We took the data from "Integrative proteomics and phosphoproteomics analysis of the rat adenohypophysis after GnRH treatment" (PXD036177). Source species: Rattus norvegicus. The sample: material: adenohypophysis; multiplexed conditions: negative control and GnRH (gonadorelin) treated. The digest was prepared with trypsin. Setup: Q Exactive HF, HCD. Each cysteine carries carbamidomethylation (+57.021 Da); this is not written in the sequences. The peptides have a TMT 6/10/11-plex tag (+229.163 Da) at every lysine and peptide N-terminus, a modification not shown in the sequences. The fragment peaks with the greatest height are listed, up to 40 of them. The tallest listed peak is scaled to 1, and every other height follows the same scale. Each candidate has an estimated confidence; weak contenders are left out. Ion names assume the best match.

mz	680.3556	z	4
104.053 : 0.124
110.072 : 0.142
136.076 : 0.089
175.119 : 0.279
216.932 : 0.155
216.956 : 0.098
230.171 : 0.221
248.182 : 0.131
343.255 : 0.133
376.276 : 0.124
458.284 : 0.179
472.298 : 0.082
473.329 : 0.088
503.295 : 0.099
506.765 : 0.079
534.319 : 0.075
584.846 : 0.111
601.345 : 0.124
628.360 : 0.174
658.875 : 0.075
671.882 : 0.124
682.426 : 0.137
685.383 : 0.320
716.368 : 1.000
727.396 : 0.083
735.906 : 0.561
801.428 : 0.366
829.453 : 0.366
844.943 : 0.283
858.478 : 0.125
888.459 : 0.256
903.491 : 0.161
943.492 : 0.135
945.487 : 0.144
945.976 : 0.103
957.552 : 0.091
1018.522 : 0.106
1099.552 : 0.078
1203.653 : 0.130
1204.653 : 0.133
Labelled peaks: 104.053 [Imm-M] | 175.119 [y1] | 230.171 [intact tag] | 343.255 [b1] | 472.298 [b2] | 534.319 [y10++] | 584.846 [y11++] | 601.345 [b3] | 628.360 [y12++] | 682.426 [y6] | 685.383 [y13++] | 716.368 [b4] | 727.396 [y14-NH3++] | 735.906 [y14++] | 801.428 [y15++] | 829.453 [b5] | 844.943 [y16++] | 888.459 [y17++] | 943.492 [b6] | 945.487 [y18++] | 1099.552 [b8-H2O]
Rank 1: LEEDINSSMTNSTAASRPPVTLR
Probability: 99%
Modifications: only the fixed ones | Elemental formula: C110[13C]4H193N32[15N]O41S | Intensity explained: 69% | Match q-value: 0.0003 | Source protein: Poly(rC) binding protein 1 (Pcbp1, A0A8I6AH91) | Protein positions: 79-101 | Protein's organism: Rattus norvegicus | Observed mass: 2717.393 Da | Order taken from the database: A14-R17, P18-L22
Probable second peptide in the scan: IDALSEVTQR (2+), giving 458.284 [b2] | 503.295 [y4] | 858.478 [b6] | 903.491 [y8] | 957.552 [b7] | 1018.522 [y9]